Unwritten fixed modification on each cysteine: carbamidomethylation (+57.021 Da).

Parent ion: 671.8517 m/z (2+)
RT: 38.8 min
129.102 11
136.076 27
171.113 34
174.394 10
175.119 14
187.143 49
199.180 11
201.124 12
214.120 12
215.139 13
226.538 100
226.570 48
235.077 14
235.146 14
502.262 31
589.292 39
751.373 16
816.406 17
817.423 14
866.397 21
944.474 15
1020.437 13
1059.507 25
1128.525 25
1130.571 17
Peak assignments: 175.119 (y1); 502.262 (y4); 589.292 (y5); 816.406 (y7); 944.474 (y8); 1059.507 (y9); 171.113 (b2)
Suggested sequence: VALDQNLSPTER (confidence 99%)
Formula: C56H95N17O21 | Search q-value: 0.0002 | Residues whose order the peaks leave open: V1-A2, N6-L7, P9-E11

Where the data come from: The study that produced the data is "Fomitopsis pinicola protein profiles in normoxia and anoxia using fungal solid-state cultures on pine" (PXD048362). This sample is of Fomitopsis pinicola origin. Proteins were proteolysed with trypsin. Analysis was carried out on Orbitrap Exploris 480.